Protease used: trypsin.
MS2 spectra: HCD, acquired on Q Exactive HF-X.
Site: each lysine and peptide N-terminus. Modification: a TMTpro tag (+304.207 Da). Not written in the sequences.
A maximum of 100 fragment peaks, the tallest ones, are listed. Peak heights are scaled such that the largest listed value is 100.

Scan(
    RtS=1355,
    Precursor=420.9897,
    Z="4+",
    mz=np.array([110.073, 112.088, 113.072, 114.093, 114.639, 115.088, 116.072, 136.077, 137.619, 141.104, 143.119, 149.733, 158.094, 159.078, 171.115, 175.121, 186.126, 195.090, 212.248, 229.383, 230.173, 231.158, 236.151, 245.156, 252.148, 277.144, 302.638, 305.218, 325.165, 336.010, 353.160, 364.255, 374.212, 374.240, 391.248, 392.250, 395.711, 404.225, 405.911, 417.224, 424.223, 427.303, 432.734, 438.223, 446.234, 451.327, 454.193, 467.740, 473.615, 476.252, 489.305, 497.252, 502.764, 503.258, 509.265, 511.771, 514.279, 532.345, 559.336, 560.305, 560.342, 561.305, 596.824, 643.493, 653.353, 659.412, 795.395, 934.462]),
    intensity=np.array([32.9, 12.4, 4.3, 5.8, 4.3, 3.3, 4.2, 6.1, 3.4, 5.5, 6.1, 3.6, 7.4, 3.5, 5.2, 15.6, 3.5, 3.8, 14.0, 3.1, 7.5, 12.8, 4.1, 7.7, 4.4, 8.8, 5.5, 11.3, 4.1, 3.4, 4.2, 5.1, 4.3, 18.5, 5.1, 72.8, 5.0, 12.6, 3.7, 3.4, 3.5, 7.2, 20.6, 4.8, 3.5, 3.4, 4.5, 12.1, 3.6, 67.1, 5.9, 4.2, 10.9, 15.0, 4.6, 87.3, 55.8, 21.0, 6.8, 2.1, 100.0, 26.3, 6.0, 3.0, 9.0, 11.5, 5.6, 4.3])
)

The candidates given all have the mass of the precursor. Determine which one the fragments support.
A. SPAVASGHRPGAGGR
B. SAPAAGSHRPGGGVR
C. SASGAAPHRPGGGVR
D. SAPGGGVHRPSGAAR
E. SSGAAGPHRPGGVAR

A, i.e. SPAVASGHRPGAGGR.

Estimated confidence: very strong, 99%
Marked peaks: 175.121 is y1 +R; 417.224 is y5; 514.279 is y6 +P; 404.225 is y8^2+ +HR; 432.734 is y9^2+ +G; 476.252 is y10^2+ +S; 511.771 is y11^2+ +A; 561.305 is y12^2+ +V; 596.824 is y13^2+ +A; 392.250 is b1 +S; 489.305 is b2 +P; 560.342 is b3 +A; 659.412 is b4 +V; 158.094 is y1-NH3; 497.252 is y6-NH3; 653.353 is y7-NH3; 395.711 is y8-NH3^2+; 424.223 is y9-NH3^2+; 934.462 is y10-NH3; 467.740 is y10-NH3^2+; 502.764 is y11-H2O^2+; 503.258 is y11-NH3^2+; 364.255 is a1; 532.345 is a3; 143.119 is int AV-CO; 159.078 is int AS; 171.115 is int AV; 195.090 is int GH; 353.160 is int ASGH; 438.223 is int SGHR; 110.073 is Imm-H; 112.088 is Imm-R-NH3; 305.218 is tag ion